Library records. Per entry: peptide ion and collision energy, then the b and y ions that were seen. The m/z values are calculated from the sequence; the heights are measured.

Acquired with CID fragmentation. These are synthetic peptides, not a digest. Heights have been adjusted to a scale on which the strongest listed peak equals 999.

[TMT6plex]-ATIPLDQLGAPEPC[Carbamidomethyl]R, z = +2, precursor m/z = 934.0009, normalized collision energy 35
mz=301.207, RelativeIntensity=80, assignment=b1
mz=402.255, RelativeIntensity=240, assignment=b2
mz=432.202, RelativeIntensity=160, assignment=y3
mz=514.253, RelativeIntensity=10, assignment=y9++
mz=515.339, RelativeIntensity=360, assignment=b3
mz=612.392, RelativeIntensity=10, assignment=b4
mz=658.298, RelativeIntensity=170, assignment=y5
mz=725.476, RelativeIntensity=40, assignment=b5
mz=729.335, RelativeIntensity=50, assignment=y6
mz=786.356, RelativeIntensity=120, assignment=y7
mz=840.503, RelativeIntensity=609, assignment=b6
mz=899.440, RelativeIntensity=60, assignment=y8
mz=968.561, RelativeIntensity=70, assignment=b7
mz=1027.499, RelativeIntensity=639, assignment=y9
mz=1081.646, RelativeIntensity=70, assignment=b8
mz=1138.667, RelativeIntensity=80, assignment=b9
mz=1142.526, RelativeIntensity=70, assignment=y10
mz=1209.704, RelativeIntensity=180, assignment=b10
mz=1255.610, RelativeIntensity=20, assignment=y11
mz=1352.663, RelativeIntensity=999, assignment=y12
mz=1435.799, RelativeIntensity=130, assignment=b12
mz=1465.747, RelativeIntensity=70, assignment=y13
mz=1566.794, RelativeIntensity=100, assignment=y14
mz=1692.883, RelativeIntensity=20, assignment=b14

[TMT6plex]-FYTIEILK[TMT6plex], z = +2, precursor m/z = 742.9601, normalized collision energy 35
mz=376.276, RelativeIntensity=619, assignment=y1
mz=377.239, RelativeIntensity=549, assignment=b1
mz=489.360, RelativeIntensity=629, assignment=y2
mz=540.302, RelativeIntensity=450, assignment=b2
mz=602.444, RelativeIntensity=659, assignment=y3
mz=641.350, RelativeIntensity=629, assignment=b3
mz=731.486, RelativeIntensity=629, assignment=y4
mz=754.434, RelativeIntensity=260, assignment=b4
mz=844.570, RelativeIntensity=509, assignment=y5
mz=883.476, RelativeIntensity=999, assignment=b5
mz=945.618, RelativeIntensity=749, assignment=y6
mz=996.560, RelativeIntensity=659, assignment=b6
mz=1108.682, RelativeIntensity=789, assignment=y7
mz=1109.644, RelativeIntensity=490, assignment=b7

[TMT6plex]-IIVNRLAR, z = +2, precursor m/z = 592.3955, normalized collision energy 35
mz=175.119, RelativeIntensity=45, assignment=y1
mz=315.196, RelativeIntensity=68, assignment=y5++
mz=343.254, RelativeIntensity=91, assignment=b1
mz=359.240, RelativeIntensity=45, assignment=y3
mz=413.279, RelativeIntensity=91, assignment=b5++
mz=421.272, RelativeIntensity=45, assignment=y7++
mz=456.338, RelativeIntensity=91, assignment=b2
mz=469.821, RelativeIntensity=45, assignment=b6++
mz=505.340, RelativeIntensity=114, assignment=b7++
mz=515.341, RelativeIntensity=999, assignment=y4
mz=555.407, RelativeIntensity=91, assignment=b3
mz=629.384, RelativeIntensity=45, assignment=y5
mz=669.450, RelativeIntensity=91, assignment=b4
mz=728.453, RelativeIntensity=68, assignment=y6
mz=825.551, RelativeIntensity=68, assignment=b5
mz=841.537, RelativeIntensity=136, assignment=y7
mz=938.635, RelativeIntensity=23, assignment=b6
mz=1009.672, RelativeIntensity=204, assignment=b7

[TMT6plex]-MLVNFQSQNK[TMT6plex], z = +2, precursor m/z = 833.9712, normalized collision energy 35
mz=361.211, RelativeIntensity=500, assignment=b1
mz=376.276, RelativeIntensity=200, assignment=y1
mz=474.295, RelativeIntensity=779, assignment=b2
mz=490.319, RelativeIntensity=240, assignment=y2
mz=573.363, RelativeIntensity=629, assignment=b3
mz=618.377, RelativeIntensity=180, assignment=y3
mz=653.869, RelativeIntensity=10, assignment=y9++
mz=687.406, RelativeIntensity=619, assignment=b4
mz=705.409, RelativeIntensity=589, assignment=y4
mz=962.533, RelativeIntensity=380, assignment=b6
mz=980.536, RelativeIntensity=420, assignment=y6
mz=1049.565, RelativeIntensity=130, assignment=b7
mz=1094.579, RelativeIntensity=999, assignment=y7
mz=1177.624, RelativeIntensity=140, assignment=b8
mz=1193.648, RelativeIntensity=500, assignment=y8
mz=1291.667, RelativeIntensity=150, assignment=b9
mz=1306.732, RelativeIntensity=330, assignment=y9

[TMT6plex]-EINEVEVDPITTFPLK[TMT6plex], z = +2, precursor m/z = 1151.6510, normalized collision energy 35
mz=359.213, RelativeIntensity=90, assignment=b1
mz=376.276, RelativeIntensity=270, assignment=y1
mz=472.297, RelativeIntensity=80, assignment=b2
mz=489.360, RelativeIntensity=30, assignment=y2
mz=586.340, RelativeIntensity=999, assignment=b3
mz=715.382, RelativeIntensity=460, assignment=b4
mz=733.481, RelativeIntensity=270, assignment=y4
mz=744.929, RelativeIntensity=20, assignment=y11++
mz=814.451, RelativeIntensity=350, assignment=b5
mz=834.529, RelativeIntensity=200, assignment=y5
mz=935.576, RelativeIntensity=340, assignment=y6
mz=943.493, RelativeIntensity=599, assignment=b6
mz=972.548, RelativeIntensity=10, assignment=y15++
mz=1042.562, RelativeIntensity=509, assignment=b7
mz=1048.660, RelativeIntensity=60, assignment=y7
mz=1157.589, RelativeIntensity=500, assignment=b8
mz=1254.641, RelativeIntensity=30, assignment=b9
mz=1260.740, RelativeIntensity=330, assignment=y9
mz=1359.808, RelativeIntensity=150, assignment=y10
mz=1367.726, RelativeIntensity=140, assignment=b10
mz=1468.773, RelativeIntensity=30, assignment=b11
mz=1488.851, RelativeIntensity=170, assignment=y11
mz=1569.821, RelativeIntensity=30, assignment=b12
mz=1587.920, RelativeIntensity=80, assignment=y12
mz=1716.889, RelativeIntensity=100, assignment=b13
mz=1813.942, RelativeIntensity=20, assignment=b14
mz=1831.005, RelativeIntensity=50, assignment=y14
mz=1927.026, RelativeIntensity=40, assignment=b15
mz=1944.089, RelativeIntensity=10, assignment=y15

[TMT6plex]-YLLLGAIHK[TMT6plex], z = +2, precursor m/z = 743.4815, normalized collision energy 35
mz=349.232, RelativeIntensity=50, assignment=y4++
mz=376.276, RelativeIntensity=999, assignment=y1
mz=377.742, RelativeIntensity=230, assignment=y5++
mz=393.234, RelativeIntensity=270, assignment=b1
mz=434.284, RelativeIntensity=40, assignment=y6++
mz=490.826, RelativeIntensity=60, assignment=y7++
mz=506.318, RelativeIntensity=490, assignment=b2
mz=513.335, RelativeIntensity=979, assignment=y2
mz=547.368, RelativeIntensity=30, assignment=y8++
mz=555.847, RelativeIntensity=40, assignment=b8++
mz=619.402, RelativeIntensity=889, assignment=b3
mz=626.419, RelativeIntensity=360, assignment=y3
mz=697.456, RelativeIntensity=140, assignment=y4
mz=732.486, RelativeIntensity=839, assignment=b4
mz=754.477, RelativeIntensity=769, assignment=y5
mz=789.507, RelativeIntensity=200, assignment=b5
mz=860.544, RelativeIntensity=729, assignment=b6
mz=867.561, RelativeIntensity=939, assignment=y6
mz=973.628, RelativeIntensity=649, assignment=b7
mz=980.645, RelativeIntensity=410, assignment=y7
mz=1093.729, RelativeIntensity=310, assignment=y8
mz=1110.687, RelativeIntensity=420, assignment=b8

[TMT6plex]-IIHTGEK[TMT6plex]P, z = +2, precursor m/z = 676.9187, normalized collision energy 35
mz=343.254, RelativeIntensity=210, assignment=b1
mz=440.758, RelativeIntensity=20, assignment=b6++
mz=449.253, RelativeIntensity=20, assignment=y6++
mz=456.338, RelativeIntensity=210, assignment=b2
mz=473.328, RelativeIntensity=160, assignment=y2
mz=505.795, RelativeIntensity=10, assignment=y7++
mz=593.397, RelativeIntensity=120, assignment=b3
mz=602.371, RelativeIntensity=20, assignment=y3
mz=619.387, RelativeIntensity=999, assignment=b7++
mz=659.393, RelativeIntensity=180, assignment=y4
mz=694.445, RelativeIntensity=50, assignment=b4
mz=751.466, RelativeIntensity=20, assignment=b5
mz=760.440, RelativeIntensity=180, assignment=y5
mz=880.509, RelativeIntensity=140, assignment=b6
mz=897.499, RelativeIntensity=260, assignment=y6
mz=1010.583, RelativeIntensity=190, assignment=y7

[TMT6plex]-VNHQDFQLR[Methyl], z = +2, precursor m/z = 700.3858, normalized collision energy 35
mz=302.219, RelativeIntensity=20, assignment=y2
mz=329.239, RelativeIntensity=130, assignment=b1
mz=346.690, RelativeIntensity=30, assignment=y5++
mz=354.703, RelativeIntensity=50, assignment=b4++
mz=412.217, RelativeIntensity=200, assignment=b5++
mz=430.277, RelativeIntensity=20, assignment=y3
mz=443.282, RelativeIntensity=150, assignment=b2
mz=479.249, RelativeIntensity=20, assignment=y7++
mz=485.751, RelativeIntensity=140, assignment=b6++
mz=536.270, RelativeIntensity=120, assignment=y8++
mz=549.780, RelativeIntensity=529, assignment=b7++
mz=577.346, RelativeIntensity=999, assignment=y4
mz=580.340, RelativeIntensity=160, assignment=b3
mz=606.322, RelativeIntensity=150, assignment=b8++
mz=692.373, RelativeIntensity=240, assignment=y5
mz=708.399, RelativeIntensity=80, assignment=b4
mz=820.431, RelativeIntensity=140, assignment=y6
mz=823.426, RelativeIntensity=939, assignment=b5
mz=957.490, RelativeIntensity=160, assignment=y7
mz=970.494, RelativeIntensity=70, assignment=b6
mz=1071.533, RelativeIntensity=340, assignment=y8
mz=1098.553, RelativeIntensity=100, assignment=b7
mz=1211.637, RelativeIntensity=130, assignment=b8

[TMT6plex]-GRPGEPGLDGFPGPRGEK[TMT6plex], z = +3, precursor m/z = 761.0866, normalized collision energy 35
mz=376.276, RelativeIntensity=30, assignment=y1
mz=443.293, RelativeIntensity=40, assignment=b2
mz=485.288, RelativeIntensity=60, assignment=y7++
mz=497.288, RelativeIntensity=10, assignment=b8++
mz=505.318, RelativeIntensity=10, assignment=y2
mz=554.801, RelativeIntensity=80, assignment=b9++
mz=558.822, RelativeIntensity=20, assignment=y8++
mz=562.340, RelativeIntensity=30, assignment=y3
mz=583.312, RelativeIntensity=10, assignment=b10++
mz=587.333, RelativeIntensity=999, assignment=y9++
mz=597.367, RelativeIntensity=10, assignment=b4
mz=644.846, RelativeIntensity=30, assignment=y10++
mz=656.846, RelativeIntensity=30, assignment=b11++
mz=701.388, RelativeIntensity=10, assignment=y11++
mz=705.372, RelativeIntensity=10, assignment=b12++
mz=718.441, RelativeIntensity=30, assignment=y4
mz=726.410, RelativeIntensity=130, assignment=b5
mz=729.899, RelativeIntensity=10, assignment=y12++
mz=733.883, RelativeIntensity=60, assignment=b13++
mz=778.425, RelativeIntensity=250, assignment=y13++
mz=860.460, RelativeIntensity=20, assignment=b15++
mz=919.984, RelativeIntensity=180, assignment=y16++
mz=953.492, RelativeIntensity=30, assignment=b17++
mz=969.568, RelativeIntensity=20, assignment=y7
mz=1108.595, RelativeIntensity=440, assignment=b9
mz=1173.658, RelativeIntensity=30, assignment=y9
mz=1312.685, RelativeIntensity=30, assignment=b11